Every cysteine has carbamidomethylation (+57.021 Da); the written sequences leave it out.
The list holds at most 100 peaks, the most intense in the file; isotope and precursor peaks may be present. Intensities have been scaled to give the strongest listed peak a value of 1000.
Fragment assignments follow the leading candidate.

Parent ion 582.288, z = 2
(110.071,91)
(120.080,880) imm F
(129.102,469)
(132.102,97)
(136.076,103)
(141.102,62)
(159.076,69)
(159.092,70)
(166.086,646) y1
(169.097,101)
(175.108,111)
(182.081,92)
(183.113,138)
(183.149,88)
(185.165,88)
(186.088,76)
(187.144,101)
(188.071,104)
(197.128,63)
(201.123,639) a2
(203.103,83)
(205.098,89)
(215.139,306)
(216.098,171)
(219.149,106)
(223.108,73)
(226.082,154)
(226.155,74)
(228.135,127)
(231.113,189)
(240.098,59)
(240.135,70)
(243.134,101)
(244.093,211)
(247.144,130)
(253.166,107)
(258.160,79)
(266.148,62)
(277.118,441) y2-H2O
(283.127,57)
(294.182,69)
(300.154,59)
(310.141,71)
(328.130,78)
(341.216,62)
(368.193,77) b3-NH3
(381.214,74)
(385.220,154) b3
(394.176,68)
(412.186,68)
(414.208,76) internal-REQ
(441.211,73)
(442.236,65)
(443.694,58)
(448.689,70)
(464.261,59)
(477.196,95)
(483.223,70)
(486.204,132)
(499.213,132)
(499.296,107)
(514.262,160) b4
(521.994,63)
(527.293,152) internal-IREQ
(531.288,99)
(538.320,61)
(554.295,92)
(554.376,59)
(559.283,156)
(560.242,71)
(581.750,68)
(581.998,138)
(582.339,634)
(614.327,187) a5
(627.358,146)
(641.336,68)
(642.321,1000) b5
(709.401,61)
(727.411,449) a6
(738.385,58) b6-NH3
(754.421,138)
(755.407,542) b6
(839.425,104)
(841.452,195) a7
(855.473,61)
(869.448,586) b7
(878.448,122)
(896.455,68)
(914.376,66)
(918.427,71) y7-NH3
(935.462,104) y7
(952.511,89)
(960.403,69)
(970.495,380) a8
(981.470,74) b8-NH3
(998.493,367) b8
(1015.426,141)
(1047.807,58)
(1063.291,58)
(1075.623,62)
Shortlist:
1. DIREQLNEF	99%
Modifications: none
Calculated mass: 1162.5619 Da
Bonds covered: 7 of 8
Observed mass: 1162.561 Da
Peptide ends: one end was not made by the enzyme
Order taken from the database: D1-I2

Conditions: Sample: Caenorhabditis elegans. Conditions of this sample: strain: syp-4::ha(ie29); gfp::cosa-1(meIs8); genotype: HA-tagged SYP-4, GFP-tagged COSA-1; material: meiotic nuclei from germline; time: young adult (48 hours after L1); medium: peptone-enriched nematode growth medium with E. coli OP50; treatment: bait: anti-HA antibody (SYP-4::HA); extract: anti-HA immunoprecipitation, in-gel digestion. Proteolysis: chymotrypsin.